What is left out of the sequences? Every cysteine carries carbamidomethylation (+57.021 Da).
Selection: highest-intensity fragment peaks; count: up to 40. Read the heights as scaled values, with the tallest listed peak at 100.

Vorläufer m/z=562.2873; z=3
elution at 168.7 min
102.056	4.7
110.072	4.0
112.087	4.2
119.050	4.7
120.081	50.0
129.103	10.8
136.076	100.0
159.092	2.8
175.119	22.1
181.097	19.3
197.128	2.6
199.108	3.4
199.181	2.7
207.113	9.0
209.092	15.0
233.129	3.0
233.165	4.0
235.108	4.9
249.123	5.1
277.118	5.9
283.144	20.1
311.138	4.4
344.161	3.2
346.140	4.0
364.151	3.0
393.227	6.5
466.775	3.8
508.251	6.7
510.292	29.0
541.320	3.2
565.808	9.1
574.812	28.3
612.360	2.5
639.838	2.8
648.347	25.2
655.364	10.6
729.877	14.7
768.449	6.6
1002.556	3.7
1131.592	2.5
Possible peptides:
1) EPYFESFINNLRR - confident
Mods: none
Theoretical neutral mass: 1683.8369 Da
Precursor mass error: +1.9 ppm
Matched intensity: 84%
From protein: Keratin, type II cytoskeletal 1 (KRT1, P04264)
Position in protein: 228-240
Neutral mass: 1683.840 Da
Order not shown by the fragments: E1-P2, F7-R12
Explained peaks:
a1 102.056
Imm-R-NH3 112.087
Imm-F 120.081
Imm-Y 136.076
y1 175.119
a2 199.108
SF-CO internal 207.113
b2-H2O 209.092
SF internal 235.108
FE-CO internal 249.123
FE internal 277.118
YF-CO internal 283.144
YF internal 311.138
FES-H2O internal 346.140
FES internal 364.151
y7^2 466.775
y8^2 510.292
y4-NH3 541.320
y9-H2O^2 565.808
y9^2 574.812
y10-NH3^2 639.838
y10^2 648.347
y5-NH3 655.364
y11^2 729.877
y6-NH3 768.449
y8-NH3 1002.556
y9-NH3 1131.592

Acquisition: Sample species: Homo sapiens. Experimental condition: material: peripheral blood mononuclear cells; treatment: inflammatory stimulation plus dexamethasone; extract: cytoplasmic proteins. Fragmentation: HCD.